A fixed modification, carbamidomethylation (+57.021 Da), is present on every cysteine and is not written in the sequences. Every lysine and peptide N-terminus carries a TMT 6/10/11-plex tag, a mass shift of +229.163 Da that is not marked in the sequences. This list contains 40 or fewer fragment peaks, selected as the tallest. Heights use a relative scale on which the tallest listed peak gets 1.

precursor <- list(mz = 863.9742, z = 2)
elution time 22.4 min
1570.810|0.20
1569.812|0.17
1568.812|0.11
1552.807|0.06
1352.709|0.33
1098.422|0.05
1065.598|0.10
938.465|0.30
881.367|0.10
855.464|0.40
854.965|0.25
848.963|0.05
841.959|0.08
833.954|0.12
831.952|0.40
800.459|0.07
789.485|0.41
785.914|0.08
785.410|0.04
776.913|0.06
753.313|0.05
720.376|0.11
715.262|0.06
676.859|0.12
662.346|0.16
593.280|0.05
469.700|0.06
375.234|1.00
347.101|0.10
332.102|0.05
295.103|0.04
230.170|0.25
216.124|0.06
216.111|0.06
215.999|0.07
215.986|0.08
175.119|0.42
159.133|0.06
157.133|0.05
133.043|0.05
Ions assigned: 175.119 -> y1 | 375.234 -> y3 | 662.346 -> y6 | 938.465 -> y8 | 789.485 -> b3 | 1065.598 -> b5 | 1352.709 -> b8 | 676.859 -> b8++ | 720.376 -> b9++ | 776.913 -> b10++ | 854.965 -> prec-H2O++ | 855.464 -> prec-NH3++ | 230.170 -> tag ion
Peptide call: SKDFETADSIR
Match probability: 99%
Mods: only the fixed ones
Formula: C69[13C]8H125N17[15N]2O25
Monoisotopic mass: 1725.9303 Da
Explained intensity: 62%
Bonds covered: 5 of 10
Protein match: Cysteine--tRNA ligase (cysS, A0ABX6NER0)
Precursor neutral mass: 1725.934 Da

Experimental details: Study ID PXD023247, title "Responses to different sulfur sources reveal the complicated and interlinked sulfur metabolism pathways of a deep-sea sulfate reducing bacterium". Sampled organism(s): Oceanidesulfovibrio marinus. Recorded for this sample: run type: fraction series; strain: CS1; material: cells. Proteins were subjected to digestion with trypsin. Fragment spectra were generated by HCD and measured on Q Exactive Plus.